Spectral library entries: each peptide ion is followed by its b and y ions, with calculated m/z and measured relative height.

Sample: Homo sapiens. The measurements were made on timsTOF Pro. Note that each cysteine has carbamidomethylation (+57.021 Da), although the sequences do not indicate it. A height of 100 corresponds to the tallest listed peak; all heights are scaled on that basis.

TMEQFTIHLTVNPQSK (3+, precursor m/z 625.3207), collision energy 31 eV
362.138(68) b3
459.256(53) y4
490.197(64) b4
568.825(100) y10^2
573.299(60) y5
692.883(63) y12^2
708.353(65) b12^2
756.912(88) y13^2
773.415(74) y7
821.433(36) y14^2
851.397(24) b7
886.499(87) y8
1136.642(49) y10

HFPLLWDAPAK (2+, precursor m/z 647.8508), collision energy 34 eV
285.135(58) b2
315.203(100) y3
386.240(50) y4
495.271(54) b4
501.267(45) y5
687.346(38) y6
800.430(6) y7
980.499(5) b8
1010.567(48) y9
1148.589(14) b10
1157.635(51) y10

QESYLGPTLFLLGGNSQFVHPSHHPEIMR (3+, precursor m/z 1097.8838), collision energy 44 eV
345.140(56) b3
508.204(59) b4
621.288(45) b5
670.338(42) y11^2
678.309(73) b6
782.398(48) y6
908.439(85) y15^2
965.460(71) y17^2
989.494(36) b9
1078.545(46) y19^2
1095.055(41) b20^2
1103.542(76) y9
1152.079(78) y20^2
1307.671(62) y23^2
1336.182(100) y24^2
1517.771(66) y27^2

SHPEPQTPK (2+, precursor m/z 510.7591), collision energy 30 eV
225.098(100) b2
345.213(85) y3
451.194(57) b4
570.325(94) y5
699.367(8) y6
796.420(62) y7